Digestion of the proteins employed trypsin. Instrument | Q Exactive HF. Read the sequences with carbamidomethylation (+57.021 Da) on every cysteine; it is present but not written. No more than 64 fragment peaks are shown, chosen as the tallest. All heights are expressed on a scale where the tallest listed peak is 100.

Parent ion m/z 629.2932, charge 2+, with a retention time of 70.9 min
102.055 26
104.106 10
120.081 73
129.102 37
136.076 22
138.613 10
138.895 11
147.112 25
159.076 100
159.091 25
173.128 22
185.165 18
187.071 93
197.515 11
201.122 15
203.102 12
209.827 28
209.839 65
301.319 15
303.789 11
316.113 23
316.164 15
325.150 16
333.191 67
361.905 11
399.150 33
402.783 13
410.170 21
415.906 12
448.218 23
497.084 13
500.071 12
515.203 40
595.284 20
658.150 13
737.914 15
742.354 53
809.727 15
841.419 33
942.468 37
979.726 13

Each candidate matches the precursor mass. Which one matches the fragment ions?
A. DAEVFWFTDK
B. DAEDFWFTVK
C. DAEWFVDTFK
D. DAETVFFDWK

Choice D, DAETVFFDWK. Match counts for b and y ions: 4 for A, 4 for B, 4 for C and 9 for D.

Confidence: almost certain
Explained peaks: 147.112 [y1] | 333.191 [y2] | 448.218 [y3] | 595.284 [y4] | 742.354 [y5] | 841.419 [y6] | 942.468 [y7] | 187.071 [b2] | 316.113 [b3] | 129.102 [y1-H2O] | 316.164 [y2-NH3] | 399.150 [b4-H2O] | 159.076 [a2] | 173.128 [internal TV-CO] | 201.122 [internal TV] | 410.170 [internal FFD] | 102.055 [imm(E)] | 120.081 [imm(F)] | 159.091 [imm(W)]